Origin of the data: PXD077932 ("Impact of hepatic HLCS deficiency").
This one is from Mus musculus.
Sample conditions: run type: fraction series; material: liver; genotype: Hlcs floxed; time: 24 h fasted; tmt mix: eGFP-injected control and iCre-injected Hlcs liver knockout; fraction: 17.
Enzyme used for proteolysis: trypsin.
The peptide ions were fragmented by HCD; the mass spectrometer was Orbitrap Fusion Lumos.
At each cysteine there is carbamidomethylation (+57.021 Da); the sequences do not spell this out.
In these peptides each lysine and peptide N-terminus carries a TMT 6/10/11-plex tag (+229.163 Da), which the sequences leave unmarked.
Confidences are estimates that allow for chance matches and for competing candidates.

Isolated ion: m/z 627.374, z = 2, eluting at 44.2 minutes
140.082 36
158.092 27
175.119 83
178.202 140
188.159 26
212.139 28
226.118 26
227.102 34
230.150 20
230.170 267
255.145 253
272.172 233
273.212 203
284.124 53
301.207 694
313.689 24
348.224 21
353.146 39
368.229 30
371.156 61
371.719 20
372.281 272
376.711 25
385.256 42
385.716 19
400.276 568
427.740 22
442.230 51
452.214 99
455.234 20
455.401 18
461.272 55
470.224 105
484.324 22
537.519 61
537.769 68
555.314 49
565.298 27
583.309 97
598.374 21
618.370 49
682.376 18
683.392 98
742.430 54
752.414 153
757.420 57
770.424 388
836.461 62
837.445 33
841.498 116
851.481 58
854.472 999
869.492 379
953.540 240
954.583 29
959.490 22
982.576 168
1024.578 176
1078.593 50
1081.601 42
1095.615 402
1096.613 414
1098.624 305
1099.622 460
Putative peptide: AVPEGSVIPR, confident
Formula: C53[13C]4H97N14[15N]O16 | Bond coverage: 8 of 9 | Protein match: Nicotinamide phosphoribosyltransferase (Nampt, Q99KQ4) | Protein positions: 118-127 | Neutral mass: 1252.733 Da
Labelled peaks: 854.472 y8, 301.207 b1, 400.276 b2, 770.424 b6, 869.492 b7, 372.281 a2, 230.170 whole tag, 255.145 y2-NH3, 953.540 y9, 272.172 y2, 273.212 a1, 982.576 b8, 752.414 b6-H2O, 841.498 a7, 470.224 internal PEGSV, 683.392 b5, 583.309 internal PEGSVI, 175.119 y1, 836.461 y8-H2O, 371.156 internal PEGS, 851.481 b7-H2O, 757.420 y7, 742.430 a6, 284.124 internal PEG, 618.370 precursor-H2O++, 385.256 y3, 227.102 internal PE, 837.445 y8-NH3, 368.229 y3-NH3, 954.583 a8, 158.092 y1-NH3, 484.324 y4, 427.740 y8++